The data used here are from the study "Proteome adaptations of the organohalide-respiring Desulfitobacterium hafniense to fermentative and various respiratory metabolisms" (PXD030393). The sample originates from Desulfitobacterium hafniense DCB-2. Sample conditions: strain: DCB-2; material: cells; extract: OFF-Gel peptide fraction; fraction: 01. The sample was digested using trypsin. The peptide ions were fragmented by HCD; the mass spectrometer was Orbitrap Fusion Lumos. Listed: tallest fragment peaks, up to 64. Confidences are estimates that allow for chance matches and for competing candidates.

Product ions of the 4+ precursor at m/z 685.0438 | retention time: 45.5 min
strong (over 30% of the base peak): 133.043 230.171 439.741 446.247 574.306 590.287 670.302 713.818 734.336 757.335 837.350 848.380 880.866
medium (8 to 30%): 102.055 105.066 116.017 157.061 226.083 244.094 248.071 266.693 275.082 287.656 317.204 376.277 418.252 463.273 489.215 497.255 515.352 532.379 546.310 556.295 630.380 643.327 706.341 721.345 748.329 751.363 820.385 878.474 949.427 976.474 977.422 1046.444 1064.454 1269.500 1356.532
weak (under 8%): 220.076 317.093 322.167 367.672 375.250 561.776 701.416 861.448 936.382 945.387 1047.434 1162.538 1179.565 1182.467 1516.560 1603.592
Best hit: [TMT6plex]-SEQC[Carbamidomethyl]NESC[Carbamidomethyl]SSC[Carbamidomethyl]GEDC[Carbamidomethyl]ADRK[TMT6plex]
Certainty: 0.99
Mods: a TMT 6/10/11-plex tag on the N-terminus, carbamidomethylation on C4, carbamidomethylation on C8, carbamidomethylation on C11, carbamidomethylation on C15 and a TMT 6/10/11-plex tag on K19 | Elemental formula: C97[13C]8H171N31[15N]2O44S4 | Error: +7.7 ppm | Bonds covered: 16 of 18 | Source protein: Iron-sulfur cluster carrier protein (Dhaf_1985, B8FRB0) | Protein positions: 2-20 | Organism: Desulfitobacterium hafniense | Precursor neutral mass: 2736.146 Da
Identified fragments:
- 376.277: y1
- 532.379: y2
- 266.693: y2++
- 878.474: y5
- 439.741: y5++
- 497.255: y6++
- 561.776: y7++
- 1179.565: y8
- 590.287: y8++
- 670.302: y9++
- 713.818: y10++
- 757.335: y11++
- 837.350: y12++
- 880.866: y13++
- 945.387: y14++
- 317.204: b1
- 446.247: b2
- 574.306: b3
- 734.336: b4
- 848.380: b5
- 977.422: b6
- 1064.454: b7
- 515.352: y2-NH3
- 630.380: y3-NH3
- 701.416: y4-NH3
- 861.448: y5-NH3
- 976.474: y6-NH3
- 1162.538: y8-NH3
- 748.329: y11-H2O++
- 936.382: y14-H2O++
- 556.295: b3-H2O
- 1046.444: b7-H2O
- 1047.434: b7-NH3
- 418.252: a2
- 546.310: a3
- 706.341: a4
- 820.385: a5
- 949.427: a6
- 220.076: SC[Carbamidomethyl]-CO internal
- 226.083: NE-H2O internal
- 244.094: NE internal
- 248.071: SC[Carbamidomethyl] internal
- 275.082: C[Carbamidomethyl]N internal
- 102.055: imm E
- 133.043: imm C(cam)
- 230.171: intact tag